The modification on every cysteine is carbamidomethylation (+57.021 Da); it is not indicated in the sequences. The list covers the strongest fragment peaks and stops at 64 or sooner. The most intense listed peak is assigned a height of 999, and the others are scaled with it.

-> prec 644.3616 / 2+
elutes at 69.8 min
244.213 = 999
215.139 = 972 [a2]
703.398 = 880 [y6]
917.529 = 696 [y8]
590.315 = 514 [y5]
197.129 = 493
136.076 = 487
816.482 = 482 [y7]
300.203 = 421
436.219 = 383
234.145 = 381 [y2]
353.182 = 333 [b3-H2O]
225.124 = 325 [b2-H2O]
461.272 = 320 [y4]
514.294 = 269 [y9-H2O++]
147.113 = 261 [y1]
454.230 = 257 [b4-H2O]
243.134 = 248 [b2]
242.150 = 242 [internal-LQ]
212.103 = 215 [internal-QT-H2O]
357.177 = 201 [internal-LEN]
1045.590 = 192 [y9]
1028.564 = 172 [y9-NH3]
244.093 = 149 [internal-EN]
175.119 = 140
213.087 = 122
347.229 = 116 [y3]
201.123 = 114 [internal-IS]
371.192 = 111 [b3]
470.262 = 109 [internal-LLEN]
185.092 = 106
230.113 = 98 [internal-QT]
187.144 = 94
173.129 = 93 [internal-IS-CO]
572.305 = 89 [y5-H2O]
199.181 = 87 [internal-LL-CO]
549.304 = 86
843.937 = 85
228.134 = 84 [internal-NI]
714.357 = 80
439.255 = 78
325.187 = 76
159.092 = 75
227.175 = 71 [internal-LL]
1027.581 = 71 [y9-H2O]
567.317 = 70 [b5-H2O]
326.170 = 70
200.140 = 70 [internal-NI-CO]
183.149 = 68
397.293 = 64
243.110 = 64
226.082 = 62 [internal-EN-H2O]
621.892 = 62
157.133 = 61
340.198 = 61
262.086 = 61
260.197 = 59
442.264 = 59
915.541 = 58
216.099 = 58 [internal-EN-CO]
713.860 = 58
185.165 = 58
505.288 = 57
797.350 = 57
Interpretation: ELQTLLENISK (99%)
Calculated monoisotopic mass: 1286.7082 Da
Error: +0.4 ppm
Explained intensity: 64%
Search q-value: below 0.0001
Source protein: HECT-type E3 ubiquitin transferase (EHI_010740, C4LYW1)
Observed mass: 1286.709 Da
Order not shown by the fragments: E1-L2

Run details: The sample was prepared from Entamoeba histolytica HM-1:IMSS. The proteins had been digested by trypsin. Acquisition was done on Orbitrap Fusion Lumos.